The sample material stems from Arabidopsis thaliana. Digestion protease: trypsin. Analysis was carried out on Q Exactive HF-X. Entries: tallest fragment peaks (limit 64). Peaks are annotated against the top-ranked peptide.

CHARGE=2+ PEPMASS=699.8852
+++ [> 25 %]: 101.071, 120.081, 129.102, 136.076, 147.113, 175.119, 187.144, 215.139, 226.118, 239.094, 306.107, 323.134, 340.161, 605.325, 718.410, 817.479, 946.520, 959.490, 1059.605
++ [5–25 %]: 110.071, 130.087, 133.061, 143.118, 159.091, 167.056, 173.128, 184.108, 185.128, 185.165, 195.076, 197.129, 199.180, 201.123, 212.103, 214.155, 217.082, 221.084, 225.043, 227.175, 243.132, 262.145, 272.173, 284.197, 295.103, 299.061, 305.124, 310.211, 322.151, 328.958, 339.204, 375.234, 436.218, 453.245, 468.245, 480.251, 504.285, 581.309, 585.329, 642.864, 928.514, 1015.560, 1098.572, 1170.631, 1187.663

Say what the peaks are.
y1 175.12
y3 375.23
y5 605.33
y6 718.41
y7 817.48
y8 946.52
y9 1059.61
y10 1187.66
y11²⁺ 642.86
b2 212.10
b3 340.16
b4 453.25
y8-H2O 928.51
y10-NH3 1170.63
y10-H2O²⁺ 585.33
b2-NH3 195.08
b3-H2O 322.15
b3-NH3 323.13
b4-NH3 436.22
a2 184.11
LS-CO internal 173.13
IT-CO internal 187.14
IT-H2O internal 197.13
LS internal 201.12
IT internal 215.14
PQ internal 226.12
LE internal 243.13
PQL internal 339.20
PQLE internal 468.25
imm(Q) 101.07

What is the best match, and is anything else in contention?
NPQLEVITELSR (prob. 0.99)

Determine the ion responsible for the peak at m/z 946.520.
Identity of m/z 946.520: y8 - the last 8 residues (EVITELSR), charge 1+.

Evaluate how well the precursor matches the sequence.
The theoretical value, m/z 699.8830, yields a relative error of +3.1 ppm.

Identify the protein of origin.
Large ribosomal subunit protein mL43 (At3g59650, F4J9E4), residues 41 to 52 (not unique: other genes encoding it, 1).

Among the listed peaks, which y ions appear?
y1, y3, y5, y6, y7, y8, y9, y10 and y11.